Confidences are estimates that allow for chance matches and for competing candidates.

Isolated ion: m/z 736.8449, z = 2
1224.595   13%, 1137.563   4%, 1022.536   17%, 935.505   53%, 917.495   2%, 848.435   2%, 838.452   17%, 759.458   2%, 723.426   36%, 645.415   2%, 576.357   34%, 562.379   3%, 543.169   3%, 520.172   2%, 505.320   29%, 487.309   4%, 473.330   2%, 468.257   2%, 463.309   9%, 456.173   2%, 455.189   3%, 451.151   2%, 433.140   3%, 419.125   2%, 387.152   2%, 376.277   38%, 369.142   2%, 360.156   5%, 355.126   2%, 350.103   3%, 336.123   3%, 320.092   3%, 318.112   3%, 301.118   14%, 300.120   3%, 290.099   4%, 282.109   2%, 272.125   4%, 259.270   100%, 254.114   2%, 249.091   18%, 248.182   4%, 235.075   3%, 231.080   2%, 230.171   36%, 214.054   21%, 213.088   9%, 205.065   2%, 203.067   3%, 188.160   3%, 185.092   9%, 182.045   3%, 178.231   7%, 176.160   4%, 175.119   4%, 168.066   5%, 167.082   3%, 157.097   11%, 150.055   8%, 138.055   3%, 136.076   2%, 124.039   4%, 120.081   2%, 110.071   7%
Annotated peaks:
120.081 immonium F
185.092 b2-CH4SO+
203.067 internal-SD
213.088 internal-PD
230.171 intact tag
231.080 b2-H2O+
235.075 internal-M[+15.9949]S
249.091 b2+
272.125 b3-CH4SO+
282.109 internal-DSP-H2O
290.099 internal-SDS
300.120 internal-DSP
318.112 b3-H2O+
336.123 b3+
350.103 internal-M[+15.9949]SD
360.156 internal-PDF
376.277 y1+
387.152 b4-CH4SO+
433.140 b4-H2O+
451.151 b4+
468.257 y6++
487.309 y2-H2O+
505.320 y2+
520.172 b5-H2O+
576.357 y3+
723.426 y4+
838.452 y5+
917.495 y6-H2O+
935.505 y6+
1022.536 y7+
1137.563 y8+
1224.595 y9+
Call: TM[+15.9949]SDSPDFAEK[+229.1629]
How sure: 99%
Other possibilities: none in contention
Modifications: oxidation on M2 and a TMT 6/10/11-plex tag on K11
Molecular formula: C59[13C]4H98N13[15N]O24S
Mass error: +3.3 ppm
Share of listed intensity explained: 60%
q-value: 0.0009
Protein's organism: Bacillus subtilis
Residues the ladder does not order: T1-M2

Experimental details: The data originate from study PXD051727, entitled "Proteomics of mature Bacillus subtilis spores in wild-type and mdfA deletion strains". The origin of the sample is Bacillus subtilis PY79. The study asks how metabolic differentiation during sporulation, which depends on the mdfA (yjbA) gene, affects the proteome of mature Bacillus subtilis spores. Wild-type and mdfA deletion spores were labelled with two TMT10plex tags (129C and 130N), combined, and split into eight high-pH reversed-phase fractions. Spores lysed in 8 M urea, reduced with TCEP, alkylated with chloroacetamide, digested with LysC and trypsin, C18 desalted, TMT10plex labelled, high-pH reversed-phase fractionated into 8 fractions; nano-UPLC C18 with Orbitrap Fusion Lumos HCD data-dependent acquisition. The digest was prepared with trypsin.